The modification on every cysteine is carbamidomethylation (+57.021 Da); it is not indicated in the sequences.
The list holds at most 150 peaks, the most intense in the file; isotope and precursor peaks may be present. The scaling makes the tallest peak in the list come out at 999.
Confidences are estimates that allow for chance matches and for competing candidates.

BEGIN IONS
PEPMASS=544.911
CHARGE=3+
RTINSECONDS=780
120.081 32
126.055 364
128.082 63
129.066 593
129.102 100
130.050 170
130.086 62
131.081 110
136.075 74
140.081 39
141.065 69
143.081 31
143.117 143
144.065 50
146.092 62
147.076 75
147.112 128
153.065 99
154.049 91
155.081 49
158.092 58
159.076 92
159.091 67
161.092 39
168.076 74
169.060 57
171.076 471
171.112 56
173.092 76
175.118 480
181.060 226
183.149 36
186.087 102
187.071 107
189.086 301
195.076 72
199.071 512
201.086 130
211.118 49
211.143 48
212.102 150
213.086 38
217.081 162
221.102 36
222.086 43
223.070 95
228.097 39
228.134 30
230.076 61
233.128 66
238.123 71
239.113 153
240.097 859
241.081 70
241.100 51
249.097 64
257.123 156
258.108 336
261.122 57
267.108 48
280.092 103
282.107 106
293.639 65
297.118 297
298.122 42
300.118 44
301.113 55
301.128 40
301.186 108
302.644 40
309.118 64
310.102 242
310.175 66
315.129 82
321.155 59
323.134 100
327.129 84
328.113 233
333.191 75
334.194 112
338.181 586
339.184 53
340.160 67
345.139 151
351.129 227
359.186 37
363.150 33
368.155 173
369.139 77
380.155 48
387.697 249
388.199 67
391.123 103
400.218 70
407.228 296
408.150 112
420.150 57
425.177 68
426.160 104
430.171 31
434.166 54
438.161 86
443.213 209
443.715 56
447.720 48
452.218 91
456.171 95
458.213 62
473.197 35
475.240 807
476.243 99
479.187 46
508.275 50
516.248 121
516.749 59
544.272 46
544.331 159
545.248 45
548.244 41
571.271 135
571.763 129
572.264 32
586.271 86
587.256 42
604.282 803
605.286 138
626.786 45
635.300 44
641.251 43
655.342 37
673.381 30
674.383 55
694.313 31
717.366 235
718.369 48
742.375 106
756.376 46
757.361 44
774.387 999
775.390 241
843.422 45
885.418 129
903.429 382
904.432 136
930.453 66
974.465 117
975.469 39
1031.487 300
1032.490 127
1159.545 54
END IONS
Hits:
* ESEQQGAEGLEHYR (prob. 0.99)
Calculated monoisotopic mass: 1631.7176 Da | Explained intensity: 63% | Backbone bonds with an ion: 11 of 13 | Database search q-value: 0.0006 | From protein: Exported protein (KsCSTR_12640, Q1Q0F7) | Order not shown by the fragments: E1-S2, E3-Q4
What each peak is: 175.118 y1 +R; 338.181 y2 +Y; 475.240 y3 +H; 238.123 y3 2+; 604.282 y4 +E; 302.644 y4 2+; 717.366 y5 +L; 359.186 y5 2+; 774.387 y6 +G; 387.697 y6 2+; 903.429 y7 +E; 452.218 y7 2+; 974.465 y8 +A; 1031.487 y9 +G; 516.248 y9 2+; 1159.545 y10 +Q; 217.081 b2 +ES; 158.092 y1-NH3; 321.155 y2-NH3; 458.213 y3-NH3; 586.271 y4-H2O; 587.256 y4-NH3; 293.639 y4-H2O 2+; 756.376 y6-H2O; 757.361 y6-NH3; 885.418 y7-H2O; 443.213 y7-H2O 2+; 571.271 y10-H2O 2+; 571.763 y10-NH3 2+; 635.300 y11-H2O 2+; 199.071 b2-H2O; 328.113 b3-H2O; 456.171 b4-H2O; 641.251 b6-H2O; 189.086 a2; 129.066 internal GA; 143.117 internal GL-CO; 159.076 internal EG-CO; 169.060 internal EG-H2O; 171.112 internal GL; 173.092 internal AE-CO; 186.087 internal QG; 187.071 internal EG; 201.086 internal AE; 239.113 internal EH-CO; 240.097 internal EQ-H2O; 249.097 internal EH-H2O; 257.123 internal QQ; 258.108 internal EQ; 267.108 internal EH; 301.128 internal HY; 315.129 internal GAEG; 327.129 internal SEQ-H2O; 345.139 internal SEQ; 430.171 internal EHY; 473.197 internal SEQQ; 136.075 immonium Y; 241.100 internal EQ-H2O M+1; 339.184 y2 M+1; 388.199 y6 2+ M+1; 443.715 y7-H2O 2+ M+1; 476.243 y3 M+1; 516.749 y9 2+ M+1; 572.264 y10-NH3 2+ M+1; 605.286 y4 M+1; 718.369 y5 M+1; 775.390 y6 M+1; 904.432 y7 M+1; 975.469 y8 M+1; 1032.490 y9 M+1

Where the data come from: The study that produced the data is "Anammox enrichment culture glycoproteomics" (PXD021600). Organisms in this study: Candidatus Kuenenia stuttgartensis and Candidatus Brocadia sapporoensis. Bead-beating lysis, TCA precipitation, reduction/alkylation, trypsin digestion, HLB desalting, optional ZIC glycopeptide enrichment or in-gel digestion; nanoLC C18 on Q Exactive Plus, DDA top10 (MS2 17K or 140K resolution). Experimental condition: material: enrichment culture biomass. Digestion enzyme: trypsin. Fragmentation mode: HCD.